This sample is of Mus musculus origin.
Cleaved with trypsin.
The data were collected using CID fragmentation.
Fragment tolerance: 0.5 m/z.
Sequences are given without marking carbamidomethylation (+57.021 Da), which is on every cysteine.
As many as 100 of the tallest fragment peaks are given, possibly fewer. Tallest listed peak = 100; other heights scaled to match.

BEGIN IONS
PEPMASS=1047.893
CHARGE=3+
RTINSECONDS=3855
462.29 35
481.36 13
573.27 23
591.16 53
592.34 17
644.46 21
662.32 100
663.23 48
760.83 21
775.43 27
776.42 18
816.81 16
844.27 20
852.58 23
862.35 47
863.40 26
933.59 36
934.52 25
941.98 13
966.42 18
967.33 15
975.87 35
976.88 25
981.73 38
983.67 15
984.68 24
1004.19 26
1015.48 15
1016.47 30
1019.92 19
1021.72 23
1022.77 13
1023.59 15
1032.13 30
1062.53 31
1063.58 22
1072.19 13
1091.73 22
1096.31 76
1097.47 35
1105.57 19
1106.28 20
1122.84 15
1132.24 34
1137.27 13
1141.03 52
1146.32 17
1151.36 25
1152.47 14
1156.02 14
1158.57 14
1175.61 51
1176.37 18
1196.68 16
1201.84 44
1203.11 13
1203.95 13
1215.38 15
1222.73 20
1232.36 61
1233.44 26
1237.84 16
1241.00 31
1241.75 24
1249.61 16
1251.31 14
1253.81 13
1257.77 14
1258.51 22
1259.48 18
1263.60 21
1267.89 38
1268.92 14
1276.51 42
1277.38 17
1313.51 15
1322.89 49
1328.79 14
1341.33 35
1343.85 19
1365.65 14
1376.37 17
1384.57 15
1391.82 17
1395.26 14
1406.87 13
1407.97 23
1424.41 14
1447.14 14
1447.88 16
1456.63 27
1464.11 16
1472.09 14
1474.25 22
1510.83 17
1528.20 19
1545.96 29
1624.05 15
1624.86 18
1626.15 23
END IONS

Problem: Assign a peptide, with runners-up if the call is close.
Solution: TVQGLEIELQSQLALKQSLEASLAETEGR
Est. probability: 0.99

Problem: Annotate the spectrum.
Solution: 462.29 -> y4, 591.16 -> y5, 662.32 -> y6, 775.43 -> y7, 862.35 -> y8, 933.59 -> y9, 1062.53 -> y10, 1175.61 -> y11, 1016.47 -> y19 2+, 1257.77 -> y23 2+, 1510.83 -> b14, 1141.03 -> b21 2+, 1241.00 -> b23 2+, 1276.51 -> b24 2+, 573.27 -> y5-H2O, 1158.57 -> y11-NH3, 1096.31 -> b20-H2O 2+, 592.34 -> y5 13C, 663.23 -> y6 13C, 863.40 -> y8 13C, 934.52 -> y9 13C, 1063.58 -> y10 13C

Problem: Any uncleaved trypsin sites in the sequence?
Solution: 1, after K16.

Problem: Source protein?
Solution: Keratin, type I cytoskeletal 10 (Krt10, P02535), residues 369 to 397.